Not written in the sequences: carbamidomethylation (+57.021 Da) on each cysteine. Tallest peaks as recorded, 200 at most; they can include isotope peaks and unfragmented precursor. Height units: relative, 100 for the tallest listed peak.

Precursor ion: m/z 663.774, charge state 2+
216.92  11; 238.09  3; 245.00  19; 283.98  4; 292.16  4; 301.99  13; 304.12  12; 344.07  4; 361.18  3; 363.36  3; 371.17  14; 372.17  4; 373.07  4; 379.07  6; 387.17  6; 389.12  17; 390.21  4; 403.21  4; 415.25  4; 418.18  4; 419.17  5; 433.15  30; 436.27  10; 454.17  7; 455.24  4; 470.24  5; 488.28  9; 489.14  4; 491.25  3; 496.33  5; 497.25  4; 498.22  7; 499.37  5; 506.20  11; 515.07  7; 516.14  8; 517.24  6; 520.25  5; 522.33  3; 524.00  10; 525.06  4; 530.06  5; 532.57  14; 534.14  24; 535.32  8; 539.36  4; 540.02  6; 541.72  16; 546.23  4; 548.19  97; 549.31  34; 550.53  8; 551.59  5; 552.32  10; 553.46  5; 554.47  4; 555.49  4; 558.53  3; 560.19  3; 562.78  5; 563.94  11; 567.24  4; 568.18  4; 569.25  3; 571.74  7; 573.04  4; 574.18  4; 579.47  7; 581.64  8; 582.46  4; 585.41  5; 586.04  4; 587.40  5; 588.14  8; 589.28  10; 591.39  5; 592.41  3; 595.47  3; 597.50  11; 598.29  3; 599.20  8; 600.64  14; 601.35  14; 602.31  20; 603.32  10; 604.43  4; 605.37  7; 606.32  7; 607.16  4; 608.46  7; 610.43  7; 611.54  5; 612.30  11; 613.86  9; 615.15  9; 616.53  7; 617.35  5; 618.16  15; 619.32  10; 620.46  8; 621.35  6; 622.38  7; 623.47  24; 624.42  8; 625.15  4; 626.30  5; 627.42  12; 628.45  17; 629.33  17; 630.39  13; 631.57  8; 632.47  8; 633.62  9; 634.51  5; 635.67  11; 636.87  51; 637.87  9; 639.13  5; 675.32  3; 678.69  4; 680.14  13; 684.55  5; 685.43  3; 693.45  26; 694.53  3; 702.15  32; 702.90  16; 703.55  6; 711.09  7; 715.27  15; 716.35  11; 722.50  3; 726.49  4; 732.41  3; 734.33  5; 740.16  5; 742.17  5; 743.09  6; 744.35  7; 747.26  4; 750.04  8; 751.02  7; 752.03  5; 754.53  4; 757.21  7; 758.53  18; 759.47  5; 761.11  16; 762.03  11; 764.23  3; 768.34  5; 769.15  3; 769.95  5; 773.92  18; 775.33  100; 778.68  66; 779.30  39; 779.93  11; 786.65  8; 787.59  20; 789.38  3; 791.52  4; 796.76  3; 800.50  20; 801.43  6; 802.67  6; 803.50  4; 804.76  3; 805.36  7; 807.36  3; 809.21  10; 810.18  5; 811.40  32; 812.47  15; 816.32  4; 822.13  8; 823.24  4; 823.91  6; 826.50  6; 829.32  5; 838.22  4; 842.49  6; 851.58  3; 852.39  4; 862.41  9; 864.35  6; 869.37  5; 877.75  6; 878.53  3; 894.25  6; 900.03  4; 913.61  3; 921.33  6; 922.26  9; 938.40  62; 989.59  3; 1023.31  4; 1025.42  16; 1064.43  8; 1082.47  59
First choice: DEGSYQVDET(+27.99)R, 85%
Modified residues: formylation on T10
Explained intensity: 31%
Cleavages seen: 8 of 10
Observed mass: 1325.533 Da
Stretches of unproven order: D1-E2, T10-R11
Annotated peaks:
  245.00 b2
  301.99 b3
  304.12 y2
  371.17 b4-18
  372.17 b4-18 M+1
  389.12 b4
  390.21 b4 M+1
  433.15 y3
  534.14 b5-18
  535.32 b5-18 M+1
  541.72 y9(2+)
  548.19 y4
  549.31 y4 M+1
  552.32 b5
  553.46 b5 M+1
  680.14 b6
  775.33 y6
  779.30 b7
  894.25 b8
  938.40 y7
  1023.31 b9
  1025.42 y8
  1064.43 y9-18
  1082.47 y9

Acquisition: The study covers Mus musculus and Rattus norvegicus. Experimental condition: material: brain membrane fraction; treatment: affinity purification with anti-NRX3; method: Orbitrap Elite, CID top10. The peptides result from digestion with trypsin. Expect fragment mass errors of up to 0.5 m/z.